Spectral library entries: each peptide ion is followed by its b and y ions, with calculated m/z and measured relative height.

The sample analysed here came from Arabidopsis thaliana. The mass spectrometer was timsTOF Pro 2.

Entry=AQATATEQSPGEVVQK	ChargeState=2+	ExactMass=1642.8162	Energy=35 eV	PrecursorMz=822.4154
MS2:
473.308;76 "y4",
544.273;54 "b6",
673.315;50 "b7",
756.425;84 "y7",
801.374;66 "b8",
843.457;72 "y8",
888.406;100 "b9",
971.516;41 "y9",
1100.558;40 "y10",
1201.606;53 "y11",
1270.591;60 "b13",
1272.643;22 "y12",
1369.659;25 "b14"

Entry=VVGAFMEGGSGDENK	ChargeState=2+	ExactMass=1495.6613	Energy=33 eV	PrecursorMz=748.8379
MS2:
256.166;46 "b3",
562.247;57 "y5",
649.279;88 "y6",
706.300;100 "y7",
763.322;38 "y8",
892.364;75 "y9",
1023.405;78 "y10",
1170.473;58 "y11",
1298.532;78 "y13"

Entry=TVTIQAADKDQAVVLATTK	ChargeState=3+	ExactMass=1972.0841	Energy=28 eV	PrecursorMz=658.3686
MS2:
302.171;43 "b3",
533.329;74 "y5",
543.314;16 "b5",
586.301;54 "b11²⁺",
621.820;56 "b12²⁺",
632.398;48 "y6",
715.896;84 "y14²⁺",
720.888;61 "b14²⁺",
731.466;66 "y7",
779.925;48 "y15²⁺",
800.415;43 "b8",
802.503;52 "y8",
836.467;61 "y16²⁺",
886.991;100 "y17²⁺",
928.510;45 "b9",
930.562;18 "y9",
1173.684;52 "y11"

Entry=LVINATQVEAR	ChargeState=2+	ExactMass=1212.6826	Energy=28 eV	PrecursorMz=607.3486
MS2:
375.199;72 "y3",
474.267;61 "y4",
511.324;54 "b5",
602.326;46 "y5",
703.373;76 "y6",
740.430;55 "b7",
774.410;42 "y7",
888.453;87 "y8",
1001.537;100 "y9",
1100.606;18 "y10"